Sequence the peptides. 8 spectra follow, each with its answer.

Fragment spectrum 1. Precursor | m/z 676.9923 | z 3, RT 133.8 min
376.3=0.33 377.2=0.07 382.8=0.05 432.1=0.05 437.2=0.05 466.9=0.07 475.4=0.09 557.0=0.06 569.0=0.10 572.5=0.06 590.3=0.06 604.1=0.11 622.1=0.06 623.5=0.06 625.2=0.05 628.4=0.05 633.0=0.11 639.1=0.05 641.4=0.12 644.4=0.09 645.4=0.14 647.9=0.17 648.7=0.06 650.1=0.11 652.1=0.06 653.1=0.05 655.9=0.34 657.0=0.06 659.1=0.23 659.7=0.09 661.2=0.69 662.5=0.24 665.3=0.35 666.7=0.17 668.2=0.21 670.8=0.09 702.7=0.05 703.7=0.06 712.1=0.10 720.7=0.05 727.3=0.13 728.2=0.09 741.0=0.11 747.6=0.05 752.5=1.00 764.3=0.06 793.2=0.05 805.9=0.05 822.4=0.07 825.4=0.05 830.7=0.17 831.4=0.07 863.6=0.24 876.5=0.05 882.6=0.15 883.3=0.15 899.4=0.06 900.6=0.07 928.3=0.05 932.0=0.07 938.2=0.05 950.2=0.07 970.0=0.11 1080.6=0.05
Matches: {"(tmt)-NC(cam)FIVSEGANTM(ox)DIGR": 0.90}
Fragment matches:
m/z 822.4: y(7)
m/z 764.3: b(4)
m/z 863.6: b(5)
m/z 569.0: b(8)++
m/z 661.2: b(10)++
m/z 712.1: b(11)++
m/z 899.4: b(14)++
m/z 590.3: y(5)-NH3

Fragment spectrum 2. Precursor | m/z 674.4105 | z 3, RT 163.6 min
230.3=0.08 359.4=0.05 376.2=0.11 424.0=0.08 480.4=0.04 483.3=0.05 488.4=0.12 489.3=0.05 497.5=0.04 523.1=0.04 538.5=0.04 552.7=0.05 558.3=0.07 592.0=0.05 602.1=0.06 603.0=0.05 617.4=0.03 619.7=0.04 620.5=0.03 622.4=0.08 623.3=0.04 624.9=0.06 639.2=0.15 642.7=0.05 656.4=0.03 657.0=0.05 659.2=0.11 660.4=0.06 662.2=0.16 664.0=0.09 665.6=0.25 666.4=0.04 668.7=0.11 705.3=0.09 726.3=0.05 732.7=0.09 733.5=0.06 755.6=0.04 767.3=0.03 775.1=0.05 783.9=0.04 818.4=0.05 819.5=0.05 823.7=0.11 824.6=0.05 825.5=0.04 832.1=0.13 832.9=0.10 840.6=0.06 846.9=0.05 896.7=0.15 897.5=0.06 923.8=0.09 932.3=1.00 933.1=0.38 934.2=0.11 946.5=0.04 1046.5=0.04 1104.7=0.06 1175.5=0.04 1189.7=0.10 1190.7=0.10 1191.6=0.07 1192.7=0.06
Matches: {"(tmt)-EAQFLVEELK(tmt)K(tmt)": 0.99}
Fragment matches:
m/z 376.2: y(1)
m/z 424.0: y(3)++
m/z 488.4: y(4)++
m/z 1104.7: y(5)
m/z 659.2: y(7)++
m/z 732.7: y(8)++
m/z 832.1: y(10)++
m/z 558.3: b(3)
m/z 705.3: b(4)
m/z 818.4: b(5)
m/z 1046.5: b(7)
m/z 1175.5: b(8)
m/z 823.7: b(10)++
m/z 668.7: precursor-H2O+++

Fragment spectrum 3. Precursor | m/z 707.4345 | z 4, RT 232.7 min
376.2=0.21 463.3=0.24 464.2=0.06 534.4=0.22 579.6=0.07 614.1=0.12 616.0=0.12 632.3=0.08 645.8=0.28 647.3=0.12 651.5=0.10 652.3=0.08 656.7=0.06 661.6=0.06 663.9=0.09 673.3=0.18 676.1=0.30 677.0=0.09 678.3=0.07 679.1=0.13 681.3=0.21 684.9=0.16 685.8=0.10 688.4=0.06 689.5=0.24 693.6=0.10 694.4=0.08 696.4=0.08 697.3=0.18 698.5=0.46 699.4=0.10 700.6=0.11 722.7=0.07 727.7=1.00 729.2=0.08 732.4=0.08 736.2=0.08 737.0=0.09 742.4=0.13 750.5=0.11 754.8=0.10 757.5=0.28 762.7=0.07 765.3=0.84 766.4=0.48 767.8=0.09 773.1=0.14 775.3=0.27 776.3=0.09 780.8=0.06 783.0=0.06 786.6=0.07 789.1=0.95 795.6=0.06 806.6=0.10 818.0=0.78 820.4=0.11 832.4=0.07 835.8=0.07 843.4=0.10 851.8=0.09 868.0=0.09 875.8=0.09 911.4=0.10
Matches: {"(tmt)-VAK(tmt)VEPAVSSIVNSIQVLASK(tmt)": 0.90}
Fragment matches:
m/z 376.2: y(1)
m/z 463.3: y(2)
m/z 534.4: y(3)
m/z 647.3: y(4)
m/z 757.5: b(3)
m/z 464.2: y(2) isotope

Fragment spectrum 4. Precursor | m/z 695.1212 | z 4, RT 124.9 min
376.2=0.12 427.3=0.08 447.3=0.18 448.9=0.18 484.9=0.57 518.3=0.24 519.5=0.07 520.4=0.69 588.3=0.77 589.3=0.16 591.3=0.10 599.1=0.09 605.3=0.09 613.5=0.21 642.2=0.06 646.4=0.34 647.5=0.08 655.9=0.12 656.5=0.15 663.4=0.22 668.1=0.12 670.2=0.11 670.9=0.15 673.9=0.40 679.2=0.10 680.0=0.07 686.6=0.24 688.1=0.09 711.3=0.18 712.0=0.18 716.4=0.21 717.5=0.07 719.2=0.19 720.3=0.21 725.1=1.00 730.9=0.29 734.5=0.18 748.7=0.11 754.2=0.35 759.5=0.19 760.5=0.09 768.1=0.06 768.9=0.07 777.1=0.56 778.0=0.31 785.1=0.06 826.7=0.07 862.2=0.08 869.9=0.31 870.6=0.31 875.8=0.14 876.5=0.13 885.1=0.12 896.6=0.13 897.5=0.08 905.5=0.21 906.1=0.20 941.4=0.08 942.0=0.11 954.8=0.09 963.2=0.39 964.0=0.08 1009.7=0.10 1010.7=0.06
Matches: {"(tmt)-SGVDQHDAWNQTTVIHLQAAK(tmt)": 0.99}
Fragment matches:
m/z 376.2: y(1)
m/z 447.3: y(2)
m/z 518.3: y(3)
m/z 646.4: y(4)
m/z 759.5: y(5)
m/z 448.9: y(6)++
m/z 605.3: y(9)++
m/z 655.9: y(10)++
m/z 777.1: y(12)++
m/z 869.9: y(13)++
m/z 905.5: y(14)++
m/z 963.2: y(15)++
m/z 588.3: b(4)
m/z 716.4: b(5)
m/z 427.3: b(6)++
m/z 484.9: b(7)++
m/z 520.4: b(8)++
m/z 613.5: b(9)++
m/z 670.2: b(10)++
m/z 734.5: b(11)++
m/z 785.1: b(12)++
m/z 885.1: b(14)++
m/z 941.4: b(15)++
m/z 673.9: b(16)+++
m/z 754.2: b(18)+++
m/z 768.1: y(12)-H2O++
m/z 896.6: y(6) or y(14)-H2O++
m/z 1009.7: y(7) or b(16)++
m/z 519.5: y(3) isotope
m/z 589.3: b(4) isotope
m/z 647.5: y(4) isotope
m/z 717.5: b(5) isotope
m/z 760.5: y(5) isotope

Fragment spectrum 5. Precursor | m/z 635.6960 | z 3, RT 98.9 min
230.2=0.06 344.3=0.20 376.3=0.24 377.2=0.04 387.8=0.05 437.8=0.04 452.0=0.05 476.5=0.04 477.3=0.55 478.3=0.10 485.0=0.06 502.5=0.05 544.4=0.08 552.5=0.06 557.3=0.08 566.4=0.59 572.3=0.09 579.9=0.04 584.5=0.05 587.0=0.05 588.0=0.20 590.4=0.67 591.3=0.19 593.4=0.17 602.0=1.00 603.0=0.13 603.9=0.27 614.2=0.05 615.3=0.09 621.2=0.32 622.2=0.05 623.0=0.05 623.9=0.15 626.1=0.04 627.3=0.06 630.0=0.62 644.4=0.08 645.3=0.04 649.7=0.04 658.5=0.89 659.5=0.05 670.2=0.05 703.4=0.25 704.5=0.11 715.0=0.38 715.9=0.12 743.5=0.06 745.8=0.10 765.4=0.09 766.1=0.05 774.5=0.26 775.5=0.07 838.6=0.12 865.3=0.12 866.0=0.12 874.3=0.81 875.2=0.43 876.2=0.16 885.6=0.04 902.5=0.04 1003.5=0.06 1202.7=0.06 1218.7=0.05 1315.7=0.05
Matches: {"(tmt)-GERDSQTQAILTK(tmt)": 0.99}
Fragment matches:
m/z 376.3: y(1)
m/z 477.3: y(2)
m/z 590.4: y(3)
m/z 703.4: y(4)
m/z 774.5: y(5)
m/z 1218.7: y(9)
m/z 745.8: y(11)++
m/z 572.3: b(3)
m/z 344.3: b(4)++
m/z 1003.5: b(7)
m/z 1202.7: b(9)
m/z 602.0: b(9)++
m/z 658.5: b(10)++
m/z 715.0: b(11)++
m/z 765.4: b(12)++
m/z 566.4: b(8)++ or y(8)++
m/z 630.0: precursor-H2O+++
m/z 377.2: y(1) isotope
m/z 478.3: y(2) isotope
m/z 591.3: y(3) isotope
m/z 704.5: y(4) isotope
m/z 775.5: y(5) isotope

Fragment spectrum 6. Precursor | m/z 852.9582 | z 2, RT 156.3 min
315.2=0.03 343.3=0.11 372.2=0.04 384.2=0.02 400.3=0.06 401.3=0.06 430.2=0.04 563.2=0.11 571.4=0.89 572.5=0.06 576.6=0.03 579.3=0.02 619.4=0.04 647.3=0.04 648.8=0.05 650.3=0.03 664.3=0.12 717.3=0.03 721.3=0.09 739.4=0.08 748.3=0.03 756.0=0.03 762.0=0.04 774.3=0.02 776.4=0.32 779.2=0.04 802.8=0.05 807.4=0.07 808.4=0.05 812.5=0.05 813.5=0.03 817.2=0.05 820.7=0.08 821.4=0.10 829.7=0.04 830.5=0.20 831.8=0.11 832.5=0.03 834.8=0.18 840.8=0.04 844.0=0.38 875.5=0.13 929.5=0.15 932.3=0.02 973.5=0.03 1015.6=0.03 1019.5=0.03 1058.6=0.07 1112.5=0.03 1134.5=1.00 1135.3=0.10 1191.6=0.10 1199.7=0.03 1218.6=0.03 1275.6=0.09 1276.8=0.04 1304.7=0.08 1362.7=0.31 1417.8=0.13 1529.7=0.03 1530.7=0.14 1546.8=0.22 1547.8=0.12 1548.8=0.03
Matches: {"(tmt)-LSGC(cam)EVGSDGILLR": 0.99}
Fragment matches:
m/z 401.3: y(3)
m/z 571.4: y(5)
m/z 830.5: y(8)
m/z 929.5: y(9)
m/z 1058.6: y(10)
m/z 1218.6: y(11)
m/z 1275.6: y(12)
m/z 1362.7: y(13)
m/z 343.3: b(1)
m/z 430.2: b(2)
m/z 647.3: b(4)
m/z 776.4: b(5)
m/z 875.5: b(6)
m/z 1019.5: b(8)
m/z 1134.5: b(9)
m/z 1191.6: b(10)
m/z 1304.7: b(11)
m/z 1417.8: b(12)
m/z 1530.7: b(13)
m/z 384.2: y(3)-NH3
m/z 812.5: y(8)-H2O
m/z 315.2: a(1)
m/z 619.4: a(4)
m/z 748.3: a(5)
m/z 844.0: precursor-H2O++
m/z 572.5: y(5) isotope
m/z 1276.8: y(12) isotope

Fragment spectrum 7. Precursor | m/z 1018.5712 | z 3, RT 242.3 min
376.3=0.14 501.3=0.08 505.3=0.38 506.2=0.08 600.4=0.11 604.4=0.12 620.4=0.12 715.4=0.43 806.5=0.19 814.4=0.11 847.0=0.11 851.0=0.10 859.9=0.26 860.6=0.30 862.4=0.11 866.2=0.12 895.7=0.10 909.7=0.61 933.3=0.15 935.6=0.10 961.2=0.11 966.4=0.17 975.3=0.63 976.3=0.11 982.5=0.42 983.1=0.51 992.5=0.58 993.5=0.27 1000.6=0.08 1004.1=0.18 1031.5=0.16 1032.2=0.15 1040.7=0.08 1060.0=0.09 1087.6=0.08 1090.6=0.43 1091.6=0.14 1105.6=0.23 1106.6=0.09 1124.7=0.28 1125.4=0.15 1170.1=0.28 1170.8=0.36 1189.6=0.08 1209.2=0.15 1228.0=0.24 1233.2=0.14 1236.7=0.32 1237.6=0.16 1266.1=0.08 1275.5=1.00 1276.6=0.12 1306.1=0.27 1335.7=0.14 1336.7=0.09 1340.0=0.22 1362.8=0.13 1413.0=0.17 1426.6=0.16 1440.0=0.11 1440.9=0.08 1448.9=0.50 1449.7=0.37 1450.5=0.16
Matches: {"(tmt)-TLGVDFIDVATK(tmt)VMIGESVDEK(tmt)": 0.99}
Fragment matches:
m/z 376.3: y(1)
m/z 505.3: y(2)
m/z 620.4: y(3)
m/z 806.5: y(5)
m/z 935.6: y(6)
m/z 992.5: y(7)
m/z 1105.6: y(8)
m/z 1236.7: y(9)
m/z 1335.7: y(10)
m/z 847.0: y(11)++
m/z 933.3: y(13)++
m/z 982.5: y(14)++
m/z 1170.1: y(17)++
m/z 1228.0: y(18)++
m/z 1306.1: y(20)++
m/z 501.3: b(3)
m/z 600.4: b(4)
m/z 715.4: b(5)
m/z 862.4: b(6)
m/z 1090.6: b(8)
m/z 1189.6: b(9)
m/z 909.7: b(13)++
m/z 975.3: b(14)++
m/z 1060.0: b(16)++
m/z 1124.7: b(17)++
m/z 1275.5: b(20)++
m/z 1340.0: b(21)++
m/z 851.0: b(12)-H2O++
m/z 1087.6: y(16)-H2O++ or y(8)-H2O
m/z 506.2: y(2) isotope
m/z 993.5: y(7) isotope
m/z 1091.6: b(8) isotope
m/z 1106.6: y(8) isotope
m/z 1237.6: y(9) isotope
m/z 1336.7: y(10) isotope

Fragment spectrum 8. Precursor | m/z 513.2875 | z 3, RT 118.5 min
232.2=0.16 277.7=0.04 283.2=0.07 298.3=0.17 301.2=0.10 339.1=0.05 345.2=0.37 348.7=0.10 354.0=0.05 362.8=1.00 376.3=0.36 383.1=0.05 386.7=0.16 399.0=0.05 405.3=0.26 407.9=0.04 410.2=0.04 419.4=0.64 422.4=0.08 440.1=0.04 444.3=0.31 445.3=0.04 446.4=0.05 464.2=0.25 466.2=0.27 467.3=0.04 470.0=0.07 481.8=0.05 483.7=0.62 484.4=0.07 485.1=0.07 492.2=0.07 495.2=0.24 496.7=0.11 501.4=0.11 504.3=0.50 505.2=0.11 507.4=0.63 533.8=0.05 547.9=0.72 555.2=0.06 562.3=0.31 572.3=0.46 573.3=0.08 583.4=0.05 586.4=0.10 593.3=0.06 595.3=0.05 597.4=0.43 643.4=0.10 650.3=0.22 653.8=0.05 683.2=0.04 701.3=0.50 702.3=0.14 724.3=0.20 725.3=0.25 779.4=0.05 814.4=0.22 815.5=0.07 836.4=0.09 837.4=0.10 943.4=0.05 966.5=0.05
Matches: {"(tmt)-VHEEIEQVIGR": 0.99}
Fragment matches:
m/z 232.2: y(2)
m/z 345.2: y(3)
m/z 444.3: y(4)
m/z 572.3: y(5)
m/z 701.3: y(6)
m/z 814.4: y(7)
m/z 407.9: y(7)++
m/z 943.4: y(8)
m/z 466.2: b(2)
m/z 595.3: b(3)
m/z 298.3: b(3)++
m/z 724.3: b(4)
m/z 362.8: b(4)++
m/z 837.4: b(5)
m/z 419.4: b(5)++
m/z 966.5: b(6)
m/z 483.7: b(6)++
m/z 547.9: b(7)++
m/z 597.4: b(8)++
m/z 653.8: b(9)++
m/z 410.2: b(5)-H2O++
m/z 301.2: a(1)
m/z 507.4: precursor-H2O+++
m/z 445.3: y(4) isotope
m/z 467.3: b(2) isotope
m/z 573.3: y(5) isotope
m/z 702.3: y(6) isotope
m/z 815.5: y(7) isotope

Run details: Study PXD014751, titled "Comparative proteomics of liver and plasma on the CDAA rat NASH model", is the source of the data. Sample source (organism): Rattus norvegicus. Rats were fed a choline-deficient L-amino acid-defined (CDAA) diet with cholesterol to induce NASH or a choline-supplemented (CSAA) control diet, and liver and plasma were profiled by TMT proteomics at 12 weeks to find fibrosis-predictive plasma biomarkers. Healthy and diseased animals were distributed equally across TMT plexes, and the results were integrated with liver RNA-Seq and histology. Recorded for this sample: strain: Han Wistar (RjHan:WI); time: 12 weeks on diet; diet: CDAA and CSAA animals mixed in one TMT plex. Proteolysis: trypsin. MS/MS on Orbitrap Fusion Lumos, fragmentation by CID. Expect fragment mass errors of up to 0.5 m/z.